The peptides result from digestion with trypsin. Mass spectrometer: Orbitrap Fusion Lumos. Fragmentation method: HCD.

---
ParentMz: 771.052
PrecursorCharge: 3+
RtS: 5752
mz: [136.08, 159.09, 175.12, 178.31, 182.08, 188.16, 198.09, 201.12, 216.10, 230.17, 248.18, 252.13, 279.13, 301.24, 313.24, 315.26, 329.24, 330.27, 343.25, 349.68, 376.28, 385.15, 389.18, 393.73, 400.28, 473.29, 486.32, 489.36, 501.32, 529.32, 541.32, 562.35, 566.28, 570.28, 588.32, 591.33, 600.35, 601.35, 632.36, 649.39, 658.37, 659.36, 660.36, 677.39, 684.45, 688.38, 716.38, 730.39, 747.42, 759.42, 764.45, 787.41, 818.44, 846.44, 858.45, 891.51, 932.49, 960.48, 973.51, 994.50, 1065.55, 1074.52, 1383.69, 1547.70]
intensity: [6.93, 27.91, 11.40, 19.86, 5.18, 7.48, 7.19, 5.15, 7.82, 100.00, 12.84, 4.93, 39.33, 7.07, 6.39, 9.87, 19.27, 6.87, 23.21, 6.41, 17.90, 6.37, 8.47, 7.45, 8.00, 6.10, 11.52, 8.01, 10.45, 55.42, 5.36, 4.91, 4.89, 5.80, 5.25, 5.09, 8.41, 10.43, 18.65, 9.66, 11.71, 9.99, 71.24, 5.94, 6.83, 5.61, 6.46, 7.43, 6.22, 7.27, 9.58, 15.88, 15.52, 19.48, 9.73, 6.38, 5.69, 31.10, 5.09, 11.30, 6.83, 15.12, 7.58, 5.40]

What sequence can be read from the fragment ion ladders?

The uncharged mass of the precursor at m/z 771.052 (3+) is 2310.134 Da.

The y series goes from the C-terminus, and its starting value is water plus a proton (19.018):
y1 182.08: +163.06 = Y
y2 279.13: +97.05 = P
y4 764.45: +485.32 = a mass that would fit K(+229.16) + Q
y6 994.50: +230.05 = tentatively D + D
y7 1065.55: +71.05 = A
From the end of the y ladder to the whole peptide (MH+): 1245.59 = a gap (residues unknown)

With a proton (1.007) as the starting point, the b ladder from the N-terminus reads:
b1 343.25: +342.24 = L/I with the terminal +229.16
b2 400.28: +57.03 = G
b3 529.32: +129.04 = E
b4 660.36: +131.04 = M
b5 846.44: +186.08 = W
b6 960.48: +114.04 = N
b7 1074.52: +114.04 = N
b 1547.70: +473.18 = a gap (residues unknown)

The complement of y 1065.55 lies 172.08 from b 1074.52: a mass that would fit A + T

From these steps alone: (tmt)-LGEMWNN[172.08]A[230.05][485.32]PY. Read L as L or I.

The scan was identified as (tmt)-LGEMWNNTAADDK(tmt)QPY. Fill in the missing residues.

The gap of 172.08 is TA, calculated 172.085.
The gap of 230.05 is DD, calculated 230.054.
The gap of 485.32 is K(tmt)Q, calculated 485.316.
Whole peptide: calculated 2310.136 Da, measured 2310.134.

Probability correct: 99%
Fragment ions: 136.08 = immonium Y, 159.09 = immonium W, 182.08 = y1, 198.09 = internal NT-H2O, 216.10 = internal NT, 230.17 = tag ion, 279.13 = y2, 315.26 = a1, 343.25 = b1, 389.18 = y3-H2O, 400.28 = b2, 473.29 = internal DK(tmt), 486.32 = internal K(tmt)Q, 501.32 = a3, 529.32 = b3, 588.32 = internal DDK(tmt), 601.35 = internal DK(tmt)Q, 632.36 = a4, 659.36 = internal ADDK(tmt), 660.36 = b4, 716.38 = internal DDK(tmt)Q, 747.42 = y4-NH3, 764.45 = y4, 818.44 = a5, 846.44 = b5, 932.49 = a6, 960.48 = b6, 994.50 = y6, 1065.55 = y7, 1074.52 = b7, 1547.70 = b12